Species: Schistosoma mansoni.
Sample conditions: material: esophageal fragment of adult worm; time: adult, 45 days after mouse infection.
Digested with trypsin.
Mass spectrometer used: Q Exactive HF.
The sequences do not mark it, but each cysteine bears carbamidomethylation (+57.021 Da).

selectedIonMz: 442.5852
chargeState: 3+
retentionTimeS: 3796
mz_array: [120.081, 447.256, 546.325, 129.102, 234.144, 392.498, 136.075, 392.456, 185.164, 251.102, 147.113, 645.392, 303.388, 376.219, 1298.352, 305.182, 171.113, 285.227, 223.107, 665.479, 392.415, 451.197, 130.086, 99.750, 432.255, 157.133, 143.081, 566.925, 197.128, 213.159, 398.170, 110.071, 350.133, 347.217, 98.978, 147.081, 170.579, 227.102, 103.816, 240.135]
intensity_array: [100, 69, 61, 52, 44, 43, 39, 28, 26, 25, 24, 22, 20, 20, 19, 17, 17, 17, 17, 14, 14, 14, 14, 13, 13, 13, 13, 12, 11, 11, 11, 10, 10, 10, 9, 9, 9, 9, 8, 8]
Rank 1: VISYFAVVAAASK (firm, 99%)
Chemical formula: C63H100N14O17
Calculated monoisotopic mass: 1324.7391 Da
Bonds covered: 9 of 12
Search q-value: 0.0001
Order not shown by the fragments: V1-I2, S3-Y4, F5-A6
Identified fragments: immonium F at 120.081 | y1-H2O+ at 129.102 | y1-NH3+ at 130.086 | immonium Y at 136.075 | internal AA at 143.081 | y1+ at 147.113 | internal AV at 171.113 | a2+ at 185.164 | b2+ at 213.159 | internal SY-CO at 223.107 | y2+ at 234.144 | internal SY at 251.102 | y3+ at 305.182 | y4+ at 376.219 | internal SYF at 398.170 | y9++ at 432.255 | y5+ at 447.256 | y6+ at 546.325 | y7+ at 645.392